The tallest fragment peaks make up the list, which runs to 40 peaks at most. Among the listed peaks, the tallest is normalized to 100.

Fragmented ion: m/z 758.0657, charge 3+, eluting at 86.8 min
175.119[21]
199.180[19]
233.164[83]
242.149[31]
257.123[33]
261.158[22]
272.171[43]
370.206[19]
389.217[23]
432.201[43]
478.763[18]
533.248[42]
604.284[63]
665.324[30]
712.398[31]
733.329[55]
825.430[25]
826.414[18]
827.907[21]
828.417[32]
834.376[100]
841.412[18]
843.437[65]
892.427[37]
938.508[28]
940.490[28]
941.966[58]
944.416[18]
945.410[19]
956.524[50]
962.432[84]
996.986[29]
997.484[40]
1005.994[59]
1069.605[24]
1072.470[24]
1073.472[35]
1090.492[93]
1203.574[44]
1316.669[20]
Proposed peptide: QGALIASAMILIQQTEATC(cam)PR 0.99
Calculated monoisotopic mass: 2271.1715 Da | Share of listed intensity explained: 65% | Source protein: 26S proteasome non-ATPase regulatory subunit 1 (100114985, A0A7M7LUF2) | Organism: Nasonia vitripennis | Measured neutral mass: 2271.175 Da | Residues whose order the peaks leave open: Q1-A3, I5-A8
Explained peaks:
175.119[21] (y1)
199.180[19] (?)
233.164[83] (?)
242.149[31] (internal IQ)
257.123[33] (b3)
261.158[22] (?)
272.171[43] (y2)
370.206[19] (b4)
389.217[23] (?)
432.201[43] (y3)
478.763[18] (?)
533.248[42] (y4)
604.284[63] (y5)
665.324[30] (?)
712.398[31] (b8)
733.329[55] (y6)
825.430[25] (b9-H2O)
826.414[18] (b9-NH3)
827.907[21] (?)
828.417[32] (?)
834.376[100] (y7)
841.412[18] (?)
843.437[65] (b9)
892.427[37] (?)
938.508[28] (b10-H2O)
940.490[28] (?)
941.966[58] (?)
944.416[18] (y8-H2O)
945.410[19] (y8-NH3)
956.524[50] (b10)
962.432[84] (y8)
996.986[29] (?)
997.484[40] (?)
1005.994[59] (?)
1069.605[24] (b11)
1072.470[24] (?)
1073.472[35] (y9-NH3)
1090.492[93] (y9)
1203.574[44] (y10)
1316.669[20] (y11)

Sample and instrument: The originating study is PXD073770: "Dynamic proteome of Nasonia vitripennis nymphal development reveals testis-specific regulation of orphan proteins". The sample analysed here came from Nasonia vitripennis. Proteomic profiling of heads, legs and testes of Nasonia vitripennis males across four successive pupal stages (white, red-eyed white, bicolor, black nymph), with a focus on testis differentiation. Each tissue and stage was sampled as three independent pools of 64 wasps. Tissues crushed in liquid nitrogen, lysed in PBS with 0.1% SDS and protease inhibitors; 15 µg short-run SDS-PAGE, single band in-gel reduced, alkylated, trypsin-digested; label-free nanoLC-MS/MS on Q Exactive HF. Cleavage enzyme: trypsin. MS used: Q Exactive HF.